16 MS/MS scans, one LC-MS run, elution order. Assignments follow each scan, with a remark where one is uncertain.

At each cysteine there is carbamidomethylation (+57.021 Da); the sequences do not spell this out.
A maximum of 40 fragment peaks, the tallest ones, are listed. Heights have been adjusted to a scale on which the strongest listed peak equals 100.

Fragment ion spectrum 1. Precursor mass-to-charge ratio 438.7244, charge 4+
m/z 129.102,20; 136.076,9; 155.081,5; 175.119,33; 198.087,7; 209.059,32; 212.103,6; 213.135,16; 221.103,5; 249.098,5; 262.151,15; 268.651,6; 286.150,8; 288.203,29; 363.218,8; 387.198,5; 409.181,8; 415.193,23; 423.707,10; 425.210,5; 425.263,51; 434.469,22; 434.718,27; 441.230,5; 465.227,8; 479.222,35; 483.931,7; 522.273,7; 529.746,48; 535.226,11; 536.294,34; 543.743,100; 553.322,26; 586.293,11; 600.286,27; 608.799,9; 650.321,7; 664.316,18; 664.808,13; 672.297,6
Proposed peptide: REEEREQEIQHLR (99%)
PTMs: none
Explained intensity: 65%
Bond coverage: 8 of 12
From protein: Surface antigen repeat-containing protein (TGGT1_213392, S7UP73)
Interpreted peaks:
m/z 129.102,20 [none]; 136.076,9 [none]; 155.081,5 [none]; 175.119,33 [y1]; 198.087,7 [none]; 209.059,32 [none]; 212.103,6 [none]; 213.135,16 [y3^2]; 221.103,5 [none]; 249.098,5 [none]; 262.151,15 [none]; 268.651,6 [y4-NH3^2]; 286.150,8 [b2]; 288.203,29 [y2]; 363.218,8 [none]; 387.198,5 [a3]; 409.181,8 [none]; 415.193,23 [b3]; 423.707,10 [none]; 425.210,5 [none]; 425.263,51 [y3]; 434.469,22 [parent-NH3^4]; 434.718,27 [parent-NH3^4 13C]; 441.230,5 [none]; 465.227,8 [none]; 479.222,35 [b7^2]; 483.931,7 [none]; 522.273,7 [none]; 529.746,48 [none]; 535.226,11 [b8-NH3^2]; 536.294,34 [y4-NH3]; 543.743,100 [b8^2]; 553.322,26 [y4]; 586.293,11 [none]; 600.286,27 [b9^2]; 608.799,9 [none]; 650.321,7 [none]; 664.316,18 [b10^2]; 664.808,13 [none]; 672.297,6 [none]

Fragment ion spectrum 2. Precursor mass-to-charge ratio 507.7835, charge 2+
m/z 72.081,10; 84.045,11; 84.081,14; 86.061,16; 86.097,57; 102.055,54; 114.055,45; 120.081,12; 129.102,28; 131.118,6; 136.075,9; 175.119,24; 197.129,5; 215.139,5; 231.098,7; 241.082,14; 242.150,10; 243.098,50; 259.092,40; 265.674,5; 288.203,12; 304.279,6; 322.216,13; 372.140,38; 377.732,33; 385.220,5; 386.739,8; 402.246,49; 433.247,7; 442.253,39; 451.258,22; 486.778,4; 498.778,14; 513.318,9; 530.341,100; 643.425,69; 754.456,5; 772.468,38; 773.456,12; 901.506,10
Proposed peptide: [Acetyl]-AEEIKNLR (99%)
PTMs: acetylation on the N-terminus
Explained intensity: 87%
Bond coverage: 7 of 7
From protein: 14-3-3 protein (TGGT1_263090, A0A125YLJ3)
Interpreted peaks:
m/z 72.081,10 [none]; 84.045,11 [immonium E-H2O]; 84.081,14 [immonium K-NH3]; 86.061,16 [a1]; 86.097,57 [immonium L/I]; 102.055,54 [immonium E]; 114.055,45 [b1]; 120.081,12 [none]; 129.102,28 [none]; 131.118,6 [none]; 136.075,9 [none]; 175.119,24 [y1]; 197.129,5 [none]; 215.139,5 [none]; 231.098,7 [int. EE-CO]; 241.082,14 [int. EE-H2O]; 242.150,10 [none]; 243.098,50 [b2]; 259.092,40 [int. EE]; 265.674,5 [y4^2]; 288.203,12 [y2]; 304.279,6 [none]; 322.216,13 [y5^2]; 372.140,38 [b3]; 377.732,33 [y6-H2O^2]; 385.220,5 [y3-NH3]; 386.739,8 [y6^2]; 402.246,49 [y3]; 433.247,7 [none]; 442.253,39 [y7-H2O^2]; 451.258,22 [y7^2]; 486.778,4 [none]; 498.778,14 [parent-H2O^2]; 513.318,9 [y4-NH3]; 530.341,100 [y4]; 643.425,69 [y5]; 754.456,5 [y6-H2O]; 772.468,38 [y6]; 773.456,12 [none]; 901.506,10 [y7]

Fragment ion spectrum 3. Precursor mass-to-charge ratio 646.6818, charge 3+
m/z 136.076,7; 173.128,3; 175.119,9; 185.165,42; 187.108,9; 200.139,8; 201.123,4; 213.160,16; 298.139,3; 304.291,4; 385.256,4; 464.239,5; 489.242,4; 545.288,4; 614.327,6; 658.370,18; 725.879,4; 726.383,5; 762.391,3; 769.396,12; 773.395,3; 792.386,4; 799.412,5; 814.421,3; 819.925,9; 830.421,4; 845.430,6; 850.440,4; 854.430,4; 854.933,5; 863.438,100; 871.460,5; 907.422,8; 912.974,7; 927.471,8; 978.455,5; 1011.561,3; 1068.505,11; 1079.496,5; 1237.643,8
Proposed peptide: LVSTSGRPVNPGDICPIR (99%)
PTMs: only the fixed ones
Explained intensity: 74%
Bond coverage: 13 of 17
From protein: WD domain, G-beta repeat-containing protein (TGGT1_254480, S7UMW1)
Interpreted peaks:
m/z 136.076,7 [none]; 173.128,3 [none]; 175.119,9 [y1]; 185.165,42 [a2]; 187.108,9 [int. VS]; 200.139,8 [none]; 201.123,4 [none]; 213.160,16 [b2]; 298.139,3 [none]; 304.291,4 [none]; 385.256,4 [y3]; 464.239,5 [y8^2]; 489.242,4 [none]; 545.288,4 [b6]; 614.327,6 [none]; 658.370,18 [y5]; 725.879,4 [y13^2]; 726.383,5 [y13^2 13C]; 762.391,3 [none]; 769.396,12 [y14^2]; 773.395,3 [y6]; 792.386,4 [none]; 799.412,5 [none]; 814.421,3 [none]; 819.925,9 [y15^2]; 830.421,4 [y7]; 845.430,6 [none]; 850.440,4 [none]; 854.430,4 [y16-H2O^2]; 854.933,5 [y16-NH3^2]; 863.438,100 [y16^2]; 871.460,5 [none]; 907.422,8 [none]; 912.974,7 [y17^2]; 927.471,8 [y8]; 978.455,5 [none]; 1011.561,3 [b10]; 1068.505,11 [none]; 1079.496,5 [none]; 1237.643,8 [y11]

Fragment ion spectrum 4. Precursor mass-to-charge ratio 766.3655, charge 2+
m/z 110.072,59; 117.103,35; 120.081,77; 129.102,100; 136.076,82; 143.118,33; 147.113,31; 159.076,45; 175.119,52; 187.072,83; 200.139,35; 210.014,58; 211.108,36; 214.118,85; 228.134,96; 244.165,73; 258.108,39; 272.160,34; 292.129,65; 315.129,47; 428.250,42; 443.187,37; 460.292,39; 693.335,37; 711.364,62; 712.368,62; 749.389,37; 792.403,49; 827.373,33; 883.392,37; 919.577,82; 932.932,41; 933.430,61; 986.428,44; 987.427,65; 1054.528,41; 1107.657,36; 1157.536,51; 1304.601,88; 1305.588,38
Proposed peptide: DAAGYYVVHIHATD (95%) or VQFGICDGPEPSPK via the M+1 peak (5%)
More than one sequence is compatible with the scan.
PTMs: none
Explained intensity: 27%
Bond coverage: 7 of 13
From protein: Inhibitor of cysteine protease 1 (TGGT1_257380, S7UZE3)
Interpreted peaks, assuming the first:
m/z 110.072,59 [immonium H]; 117.103,35 [none]; 120.081,77 [none]; 129.102,100 [none]; 136.076,82 [immonium Y]; 143.118,33 [none]; 147.113,31 [none]; 159.076,45 [a2]; 175.119,52 [none]; 187.072,83 [b2]; 200.139,35 [none]; 210.014,58 [none]; 211.108,36 [none]; 214.118,85 [none]; 228.134,96 [none]; 244.165,73 [none]; 258.108,39 [b3]; 272.160,34 [none]; 292.129,65 [int. AGY]; 315.129,47 [b4]; 428.250,42 [none]; 443.187,37 [y4]; 460.292,39 [none]; 693.335,37 [y6]; 711.364,62 [none]; 712.368,62 [none]; 749.389,37 [none]; 792.403,49 [y7]; 827.373,33 [none]; 883.392,37 [none]; 919.577,82 [none]; 932.932,41 [none]; 933.430,61 [none]; 986.428,44 [none]; 987.427,65 [none]; 1054.528,41 [y9]; 1107.657,36 [none]; 1157.536,51 [none]; 1304.601,88 [none]; 1305.588,38 [none]

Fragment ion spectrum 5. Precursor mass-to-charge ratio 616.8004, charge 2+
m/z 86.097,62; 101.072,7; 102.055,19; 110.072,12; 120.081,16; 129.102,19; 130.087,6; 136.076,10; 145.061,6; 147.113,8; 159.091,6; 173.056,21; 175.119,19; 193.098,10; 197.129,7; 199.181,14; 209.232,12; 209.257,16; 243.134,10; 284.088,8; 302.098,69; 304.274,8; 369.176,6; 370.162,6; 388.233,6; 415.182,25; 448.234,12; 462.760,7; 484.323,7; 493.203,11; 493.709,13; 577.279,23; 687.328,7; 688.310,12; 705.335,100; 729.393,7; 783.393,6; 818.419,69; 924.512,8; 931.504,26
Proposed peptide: DGELIQECIR (99%)
PTMs: only the fixed ones
Explained intensity: 69%
Bond coverage: 7 of 9
From protein: UMP-CMP kinase (TGGT1_257740, S7W7X0)
Interpreted peaks:
m/z 86.097,62 [immonium L/I]; 101.072,7 [immonium Q]; 102.055,19 [immonium E]; 110.072,12 [none]; 120.081,16 [none]; 129.102,19 [none]; 130.087,6 [none]; 136.076,10 [none]; 145.061,6 [a2]; 147.113,8 [none]; 159.091,6 [none]; 173.056,21 [b2]; 175.119,19 [y1]; 193.098,10 [none]; 197.129,7 [none]; 199.181,14 [none]; 209.232,12 [none]; 209.257,16 [none]; 243.134,10 [int. EL]; 284.088,8 [b3-H2O]; 302.098,69 [b3]; 304.274,8 [none]; 369.176,6 [none]; 370.162,6 [none]; 388.233,6 [none]; 415.182,25 [b4]; 448.234,12 [y3]; 462.760,7 [none]; 484.323,7 [none]; 493.203,11 [none]; 493.709,13 [none]; 577.279,23 [y4]; 687.328,7 [y5-H2O]; 688.310,12 [y5-NH3]; 705.335,100 [y5]; 729.393,7 [none]; 783.393,6 [none]; 818.419,69 [y6]; 924.512,8 [none]; 931.504,26 [y7]

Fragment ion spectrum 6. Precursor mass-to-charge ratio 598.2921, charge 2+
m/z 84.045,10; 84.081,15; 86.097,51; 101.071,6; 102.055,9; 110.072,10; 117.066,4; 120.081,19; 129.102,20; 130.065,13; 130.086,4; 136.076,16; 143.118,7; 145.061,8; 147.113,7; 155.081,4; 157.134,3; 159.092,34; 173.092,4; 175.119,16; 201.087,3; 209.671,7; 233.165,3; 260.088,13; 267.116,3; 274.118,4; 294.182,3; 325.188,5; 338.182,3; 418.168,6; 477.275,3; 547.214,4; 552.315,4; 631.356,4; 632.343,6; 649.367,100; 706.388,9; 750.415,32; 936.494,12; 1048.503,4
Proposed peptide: SGDWTPTLYR (99%)
PTMs: none
Explained intensity: 64%
Bond coverage: 7 of 9
From protein: Prolyl endopeptidase (TGGT1_286120, S7W343)
Interpreted peaks:
m/z 84.045,10 [none]; 84.081,15 [none]; 86.097,51 [immonium L/I]; 101.071,6 [none]; 102.055,9 [none]; 110.072,10 [none]; 117.066,4 [a2]; 120.081,19 [none]; 129.102,20 [none]; 130.065,13 [none]; 130.086,4 [none]; 136.076,16 [immonium Y]; 143.118,7 [none]; 145.061,8 [b2]; 147.113,7 [none]; 155.081,4 [none]; 157.134,3 [none]; 159.092,34 [immonium W]; 173.092,4 [none]; 175.119,16 [y1]; 201.087,3 [none]; 209.671,7 [none]; 233.165,3 [none]; 260.088,13 [b3]; 267.116,3 [none]; 274.118,4 [none]; 294.182,3 [none]; 325.188,5 [y5^2]; 338.182,3 [y2]; 418.168,6 [none]; 477.275,3 [none]; 547.214,4 [b5]; 552.315,4 [y4]; 631.356,4 [y5-H2O]; 632.343,6 [y5-NH3]; 649.367,100 [y5]; 706.388,9 [none]; 750.415,32 [y6]; 936.494,12 [y7]; 1048.503,4 [none]

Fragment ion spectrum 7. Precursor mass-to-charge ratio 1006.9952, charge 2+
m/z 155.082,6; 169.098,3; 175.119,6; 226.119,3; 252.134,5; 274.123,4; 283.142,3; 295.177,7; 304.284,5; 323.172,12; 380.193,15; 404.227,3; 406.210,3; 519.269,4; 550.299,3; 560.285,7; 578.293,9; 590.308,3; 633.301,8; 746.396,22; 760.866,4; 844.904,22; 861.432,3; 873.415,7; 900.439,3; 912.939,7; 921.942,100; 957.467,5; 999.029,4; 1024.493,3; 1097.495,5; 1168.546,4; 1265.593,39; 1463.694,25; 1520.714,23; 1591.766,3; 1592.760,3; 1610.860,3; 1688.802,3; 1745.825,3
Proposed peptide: VAPGPAGPTPGSYDGVASWAR (99%)
PTMs: none
Explained intensity: 88%
Bond coverage: 15 of 20
From protein: RNA recognition motif-containing protein (TGGT1_265250, S7UGW5)
Interpreted peaks:
m/z 155.082,6 [int. PG]; 169.098,3 [int. AP]; 175.119,6 [y1]; 226.119,3 [int. APG]; 252.134,5 [int. PGP]; 274.123,4 [none]; 283.142,3 [int. GPAG]; 295.177,7 [none]; 304.284,5 [none]; 323.172,12 [int. APGP]; 380.193,15 [int. PGPAG]; 404.227,3 [b5-H2O]; 406.210,3 [none]; 519.269,4 [y4]; 550.299,3 [b7]; 560.285,7 [none]; 578.293,9 [none]; 590.308,3 [y5]; 633.301,8 [y12^2]; 746.396,22 [y7]; 760.866,4 [y15^2]; 844.904,22 [y17^2]; 861.432,3 [y8]; 873.415,7 [y18^2]; 900.439,3 [none]; 912.939,7 [y19-H2O^2]; 921.942,100 [y19^2]; 957.467,5 [y20^2]; 999.029,4 [none]; 1024.493,3 [y9]; 1097.495,5 [none]; 1168.546,4 [y11]; 1265.593,39 [y12]; 1463.694,25 [y14]; 1520.714,23 [y15]; 1591.766,3 [y16]; 1592.760,3 [y16 13C]; 1610.860,3 [none]; 1688.802,3 [y17]; 1745.825,3 [y18]

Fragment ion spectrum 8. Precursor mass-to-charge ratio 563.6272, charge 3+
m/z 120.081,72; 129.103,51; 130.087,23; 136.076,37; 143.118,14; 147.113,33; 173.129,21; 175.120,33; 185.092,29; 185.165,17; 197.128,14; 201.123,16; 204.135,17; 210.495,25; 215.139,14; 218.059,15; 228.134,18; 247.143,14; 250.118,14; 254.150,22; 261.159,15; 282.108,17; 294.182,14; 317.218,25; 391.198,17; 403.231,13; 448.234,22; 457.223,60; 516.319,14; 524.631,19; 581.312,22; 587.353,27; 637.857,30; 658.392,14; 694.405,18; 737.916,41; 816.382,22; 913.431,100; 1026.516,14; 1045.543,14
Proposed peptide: GCITIVGGGDTAALVER (90%)
PTMs: only the fixed ones
Explained intensity: 14%
Bond coverage: 7 of 16
From protein: Phosphoglycerate kinase (TGGT1_318230, S7VZ21)
Interpreted peaks:
m/z 120.081,72 [none]; 129.103,51 [none]; 130.087,23 [none]; 136.076,37 [none]; 143.118,14 [none]; 147.113,33 [none]; 173.129,21 [none]; 175.120,33 [y1]; 185.092,29 [none]; 185.165,17 [none]; 197.128,14 [none]; 201.123,16 [none]; 204.135,17 [none]; 210.495,25 [none]; 215.139,14 [none]; 218.059,15 [b2]; 228.134,18 [none]; 247.143,14 [none]; 250.118,14 [none]; 254.150,22 [none]; 261.159,15 [none]; 282.108,17 [none]; 294.182,14 [y5^2]; 317.218,25 [none]; 391.198,17 [none]; 403.231,13 [y3]; 448.234,22 [none]; 457.223,60 [none]; 516.319,14 [y4]; 524.631,19 [none]; 581.312,22 [none]; 587.353,27 [y5]; 637.857,30 [none]; 658.392,14 [y6]; 694.405,18 [none]; 737.916,41 [none]; 816.382,22 [none]; 913.431,100 [none]; 1026.516,14 [none]; 1045.543,14 [y11]

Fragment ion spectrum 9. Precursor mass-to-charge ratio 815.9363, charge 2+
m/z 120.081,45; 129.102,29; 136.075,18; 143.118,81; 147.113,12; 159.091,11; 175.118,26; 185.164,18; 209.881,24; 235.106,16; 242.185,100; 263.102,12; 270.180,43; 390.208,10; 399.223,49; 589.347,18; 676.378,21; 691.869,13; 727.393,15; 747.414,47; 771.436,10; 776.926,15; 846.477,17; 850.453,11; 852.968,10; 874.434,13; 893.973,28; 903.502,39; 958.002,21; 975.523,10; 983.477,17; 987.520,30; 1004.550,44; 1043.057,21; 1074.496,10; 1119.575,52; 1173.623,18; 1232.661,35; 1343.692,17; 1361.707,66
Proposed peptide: LAMAASVLQQIDSGAR (90%)
PTMs: none
Explained intensity: 9%
Bond coverage: 5 of 15
From protein: GDA1/CD39 (Nucleoside phosphatase) family protein (TGGT1_277720, S7V0B7)
Interpreted peaks:
m/z 120.081,45 [none]; 129.102,29 [none]; 136.075,18 [none]; 143.118,81 [none]; 147.113,12 [none]; 159.091,11 [none]; 175.118,26 [y1]; 185.164,18 [none]; 209.881,24 [none]; 235.106,16 [none]; 242.185,100 [none]; 263.102,12 [none]; 270.180,43 [none]; 390.208,10 [y4]; 399.223,49 [none]; 589.347,18 [none]; 676.378,21 [none]; 691.869,13 [none]; 727.393,15 [none]; 747.414,47 [none]; 771.436,10 [none]; 776.926,15 [none]; 846.477,17 [none]; 850.453,11 [none]; 852.968,10 [none]; 874.434,13 [y8]; 893.973,28 [none]; 903.502,39 [none]; 958.002,21 [none]; 975.523,10 [none]; 983.477,17 [none]; 987.520,30 [y9]; 1004.550,44 [none]; 1043.057,21 [none]; 1074.496,10 [none]; 1119.575,52 [none]; 1173.623,18 [y11]; 1232.661,35 [none]; 1343.692,17 [none]; 1361.707,66 [none]

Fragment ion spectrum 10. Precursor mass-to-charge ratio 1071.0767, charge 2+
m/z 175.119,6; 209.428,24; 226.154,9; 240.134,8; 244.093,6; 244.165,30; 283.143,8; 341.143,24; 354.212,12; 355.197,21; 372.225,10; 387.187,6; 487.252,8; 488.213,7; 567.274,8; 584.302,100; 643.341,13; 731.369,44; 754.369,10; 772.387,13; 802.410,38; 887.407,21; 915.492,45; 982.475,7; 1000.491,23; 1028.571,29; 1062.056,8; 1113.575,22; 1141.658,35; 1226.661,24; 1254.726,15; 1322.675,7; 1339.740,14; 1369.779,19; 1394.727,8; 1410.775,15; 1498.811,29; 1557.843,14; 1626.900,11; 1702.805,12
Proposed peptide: LGTDQKEDILILAFPDQPK (99%)
PTMs: none
Explained intensity: 90%
Bond coverage: 14 of 18
From protein: Prolyl endopeptidase (TGGT1_286120, S7W343)
Interpreted peaks:
m/z 175.119,6 [none]; 209.428,24 [none]; 226.154,9 [y2-H2O]; 240.134,8 [none]; 244.093,6 [int. DQ]; 244.165,30 [y2]; 283.143,8 [none]; 341.143,24 [int. PDQ]; 354.212,12 [y3-H2O]; 355.197,21 [y3-NH3]; 372.225,10 [y3]; 387.187,6 [b4]; 487.252,8 [y4]; 488.213,7 [int. FPDQ]; 567.274,8 [y5-NH3]; 584.302,100 [y5]; 643.341,13 [b6]; 731.369,44 [y6]; 754.369,10 [b7-H2O]; 772.387,13 [b7]; 802.410,38 [y7]; 887.407,21 [b8]; 915.492,45 [y8]; 982.475,7 [b9-H2O]; 1000.491,23 [b9]; 1028.571,29 [y9]; 1062.056,8 [parent-H2O^2]; 1113.575,22 [b10]; 1141.658,35 [y10]; 1226.661,24 [b11]; 1254.726,15 [y11]; 1322.675,7 [none]; 1339.740,14 [b12]; 1369.779,19 [y12]; 1394.727,8 [none]; 1410.775,15 [b13]; 1498.811,29 [y13]; 1557.843,14 [b14]; 1626.900,11 [y14]; 1702.805,12 [none]

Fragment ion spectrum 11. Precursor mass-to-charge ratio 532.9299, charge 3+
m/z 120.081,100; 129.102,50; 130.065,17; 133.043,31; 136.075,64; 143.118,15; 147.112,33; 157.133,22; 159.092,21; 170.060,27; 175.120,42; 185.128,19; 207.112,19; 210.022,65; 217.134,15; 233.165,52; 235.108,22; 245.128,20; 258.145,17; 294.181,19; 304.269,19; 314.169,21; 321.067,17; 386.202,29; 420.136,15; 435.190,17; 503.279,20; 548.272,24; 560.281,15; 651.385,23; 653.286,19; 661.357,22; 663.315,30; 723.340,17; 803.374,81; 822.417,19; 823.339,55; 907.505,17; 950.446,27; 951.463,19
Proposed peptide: YAIEALLCCVEQK (99%)
PTMs: only the fixed ones
Explained intensity: 38%
Bond coverage: 7 of 12
From protein: HEAT repeat-containing protein (TGGT1_229180, S7V226)
Interpreted peaks:
m/z 120.081,100 [none]; 129.102,50 [y1-H2O]; 130.065,17 [none]; 133.043,31 [immonium C(cam)]; 136.075,64 [immonium Y]; 143.118,15 [none]; 147.112,33 [y1]; 157.133,22 [none]; 159.092,21 [none]; 170.060,27 [none]; 175.120,42 [none]; 185.128,19 [none]; 207.112,19 [a2]; 210.022,65 [none]; 217.134,15 [none]; 233.165,52 [none]; 235.108,22 [b2]; 245.128,20 [none]; 258.145,17 [y2-NH3]; 294.181,19 [none]; 304.269,19 [none]; 314.169,21 [int. AIE]; 321.067,17 [none]; 386.202,29 [y3-H2O]; 420.136,15 [int. CCV]; 435.190,17 [none]; 503.279,20 [y4]; 548.272,24 [b5]; 560.281,15 [none]; 651.385,23 [none]; 653.286,19 [none]; 661.357,22 [b6]; 663.315,30 [y5]; 723.340,17 [none]; 803.374,81 [none]; 822.417,19 [none]; 823.339,55 [y6]; 907.505,17 [none]; 950.446,27 [none]; 951.463,19 [none]

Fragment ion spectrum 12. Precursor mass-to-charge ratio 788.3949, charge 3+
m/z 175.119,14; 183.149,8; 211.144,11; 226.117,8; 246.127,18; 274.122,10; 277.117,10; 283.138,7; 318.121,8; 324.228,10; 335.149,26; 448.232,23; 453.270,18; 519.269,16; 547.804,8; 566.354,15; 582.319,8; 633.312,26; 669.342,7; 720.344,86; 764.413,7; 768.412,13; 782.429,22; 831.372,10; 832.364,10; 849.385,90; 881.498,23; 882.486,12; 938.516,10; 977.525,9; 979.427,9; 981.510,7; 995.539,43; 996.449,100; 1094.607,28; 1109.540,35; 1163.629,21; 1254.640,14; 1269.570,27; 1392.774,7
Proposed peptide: LPLLESEVGGVCLFESNAICR (98%)
PTMs: only the fixed ones
Explained intensity: 89%
Bond coverage: 17 of 20
From protein: Putative elongation factor 1-gamma (TGGT1_300140, A0A125YG44)
Interpreted peaks:
m/z 175.119,14 [y1]; 183.149,8 [a2]; 211.144,11 [b2]; 226.117,8 [none]; 246.127,18 [int. CL-CO]; 274.122,10 [int. CL]; 277.117,10 [int. FE]; 283.138,7 [none]; 318.121,8 [y2-NH3]; 324.228,10 [b3]; 335.149,26 [y2]; 448.232,23 [y3]; 453.270,18 [int. PLLE]; 519.269,16 [y4]; 547.804,8 [none]; 566.354,15 [b5]; 582.319,8 [none]; 633.312,26 [y5]; 669.342,7 [int. PLLESE]; 720.344,86 [y6]; 764.413,7 [b7-H2O]; 768.412,13 [none]; 782.429,22 [b7]; 831.372,10 [y7-H2O]; 832.364,10 [y7-NH3]; 849.385,90 [y7]; 881.498,23 [b8]; 882.486,12 [none]; 938.516,10 [b9]; 977.525,9 [b10-H2O]; 979.427,9 [y8-NH3]; 981.510,7 [none]; 995.539,43 [b10]; 996.449,100 [y8]; 1094.607,28 [b11]; 1109.540,35 [y9]; 1163.629,21 [none]; 1254.640,14 [b12]; 1269.570,27 [y10]; 1392.774,7 [none]

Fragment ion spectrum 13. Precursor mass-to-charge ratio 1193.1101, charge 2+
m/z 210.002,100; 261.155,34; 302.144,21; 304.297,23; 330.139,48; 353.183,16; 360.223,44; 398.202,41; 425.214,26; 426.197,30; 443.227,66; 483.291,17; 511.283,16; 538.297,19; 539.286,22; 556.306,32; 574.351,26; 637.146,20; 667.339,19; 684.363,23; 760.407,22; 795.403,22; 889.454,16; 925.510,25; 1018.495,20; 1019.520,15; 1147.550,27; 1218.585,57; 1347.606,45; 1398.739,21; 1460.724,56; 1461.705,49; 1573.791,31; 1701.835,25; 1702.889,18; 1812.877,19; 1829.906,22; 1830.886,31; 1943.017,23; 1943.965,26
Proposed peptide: GSNALIQQLLEAEEEADTIVNK (99%)
PTMs: none
Explained intensity: 70%
Bond coverage: 15 of 21
From protein: V-type proton ATPase subunit G (TGGT1_246560, A0A125YRR8)
Interpreted peaks:
m/z 210.002,100 [none]; 261.155,34 [y2]; 302.144,21 [a4]; 304.297,23 [none]; 330.139,48 [b4]; 353.183,16 [none]; 360.223,44 [y3]; 398.202,41 [none]; 425.214,26 [b5-H2O]; 426.197,30 [b5-NH3]; 443.227,66 [b5]; 483.291,17 [int. LIQQ]; 511.283,16 [none]; 538.297,19 [b6-H2O]; 539.286,22 [b6-NH3]; 556.306,32 [b6]; 574.351,26 [y5]; 637.146,20 [none]; 667.339,19 [b7-NH3]; 684.363,23 [b7]; 760.407,22 [y7]; 795.403,22 [b8-NH3]; 889.454,16 [y8]; 925.510,25 [b9]; 1018.495,20 [y9]; 1019.520,15 [y18-H2O^2]; 1147.550,27 [y10]; 1218.585,57 [y11]; 1347.606,45 [y12]; 1398.739,21 [none]; 1460.724,56 [y13]; 1461.705,49 [none]; 1573.791,31 [y14]; 1701.835,25 [y15]; 1702.889,18 [none]; 1812.877,19 [y16-NH3]; 1829.906,22 [y16]; 1830.886,31 [none]; 1943.017,23 [y17]; 1943.965,26 [none]

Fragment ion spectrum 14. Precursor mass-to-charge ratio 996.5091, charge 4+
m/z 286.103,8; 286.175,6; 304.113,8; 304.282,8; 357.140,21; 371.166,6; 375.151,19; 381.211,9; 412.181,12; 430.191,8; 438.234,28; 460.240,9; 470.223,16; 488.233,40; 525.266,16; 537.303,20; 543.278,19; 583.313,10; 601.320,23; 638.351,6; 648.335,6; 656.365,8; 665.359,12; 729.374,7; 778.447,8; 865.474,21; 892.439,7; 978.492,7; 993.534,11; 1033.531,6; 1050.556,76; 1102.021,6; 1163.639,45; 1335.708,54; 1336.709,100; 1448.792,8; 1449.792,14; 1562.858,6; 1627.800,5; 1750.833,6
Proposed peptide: SDTALIQYSDPLYATIAHNYIQGANVLGQSLQVGFSK (90%)
PTMs: none
Explained intensity: 60%
Bond coverage: 15 of 36
From protein: RNA recognition motif-containing protein (TGGT1_290660, A0A125YNP2)
Interpreted peaks:
m/z 286.103,8 [b3-H2O]; 286.175,6 [int. TAL]; 304.113,8 [b3]; 304.282,8 [none]; 357.140,21 [b4-H2O]; 371.166,6 [int. QGAN]; 375.151,19 [b4]; 381.211,9 [y3]; 412.181,12 [none]; 430.191,8 [none]; 438.234,28 [y4]; 460.240,9 [a5]; 470.223,16 [b5-H2O]; 488.233,40 [b5]; 525.266,16 [none]; 537.303,20 [y5]; 543.278,19 [none]; 583.313,10 [b6-H2O]; 601.320,23 [b6]; 638.351,6 [none]; 648.335,6 [y6-NH3]; 656.365,8 [none]; 665.359,12 [y6]; 729.374,7 [b7]; 778.447,8 [y7]; 865.474,21 [y8]; 892.439,7 [b8]; 978.492,7 [none]; 993.534,11 [y9]; 1033.531,6 [y10-NH3]; 1050.556,76 [y10]; 1102.021,6 [none]; 1163.639,45 [y11]; 1335.708,54 [none]; 1336.709,100 [none]; 1448.792,8 [none]; 1449.792,14 [none]; 1562.858,6 [none]; 1627.800,5 [none]; 1750.833,6 [none]
Probably mixed in: SEAAALLPLFTSTVCAALR, 2+, precursor 996.03. Ions: b5 430.191, b6 543.278, y12 1335.708, y13 1448.792

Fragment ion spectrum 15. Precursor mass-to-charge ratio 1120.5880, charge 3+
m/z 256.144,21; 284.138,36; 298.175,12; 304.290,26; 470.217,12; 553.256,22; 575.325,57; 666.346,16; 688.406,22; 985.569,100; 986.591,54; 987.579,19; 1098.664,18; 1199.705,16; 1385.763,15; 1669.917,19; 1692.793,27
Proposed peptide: SFTSPFPSTQAATSPLAPWWTLPVTLPLSMK (60%) or something else (40%)
Interpreted peaks:
m/z 256.144,21 [int. PW-CO]; 284.138,36 [int. PW]; 298.175,12 [int. SPL]; 304.290,26 [none]; 470.217,12 [int. PWW]; 553.256,22 [none]; 575.325,57 [y5]; 666.346,16 [none]; 688.406,22 [y6]; 985.569,100 [y9]; 986.591,54 [none]; 987.579,19 [none]; 1098.664,18 [y10]; 1199.705,16 [y11]; 1385.763,15 [y12]; 1669.917,19 [none]; 1692.793,27 [none]

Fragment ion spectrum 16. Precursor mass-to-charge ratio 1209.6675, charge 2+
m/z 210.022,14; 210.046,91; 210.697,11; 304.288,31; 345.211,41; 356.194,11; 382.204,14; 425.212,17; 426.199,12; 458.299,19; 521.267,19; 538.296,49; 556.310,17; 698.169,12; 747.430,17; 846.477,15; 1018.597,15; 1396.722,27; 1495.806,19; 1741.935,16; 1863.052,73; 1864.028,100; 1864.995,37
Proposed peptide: GLNASLPASLVDVYATVFAALPTK (90%)
PTMs: none
Explained intensity: 27%
Bond coverage: 5 of 23
From protein: Protein kinase domain-containing protein (TGGT1_321650, S7VRX1)
Interpreted peaks:
m/z 210.022,14 [none]; 210.046,91 [none]; 210.697,11 [none]; 304.288,31 [none]; 345.211,41 [y3]; 356.194,11 [b4]; 382.204,14 [none]; 425.212,17 [b5-H2O]; 426.199,12 [b5-NH3]; 458.299,19 [y4]; 521.267,19 [none]; 538.296,49 [b6-H2O]; 556.310,17 [b6]; 698.169,12 [none]; 747.430,17 [none]; 846.477,15 [none]; 1018.597,15 [y10]; 1396.722,27 [none]; 1495.806,19 [none]; 1741.935,16 [none]; 1863.052,73 [none]; 1864.028,100 [none]; 1864.995,37 [none]

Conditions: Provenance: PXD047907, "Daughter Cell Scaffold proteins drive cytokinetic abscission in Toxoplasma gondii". The specimen is from Toxoplasma gondii GT1. The study characterises Daughter Cell Scaffold proteins (DCS1, DCS2, PP2A-B2/DCS3) needed for cytokinetic abscission in Toxoplasma gondii tachyzoites. HA-tagged auxin-degradable strains and the parental Tir1 strain were used in anti-HA co-immunoprecipitations, with input and bound fractions analysed by mass spectrometry to find interacting partners. Sample details: material: tachyzoites. The peptides come from proteins digested with trypsin. Data were collected on Q Exactive.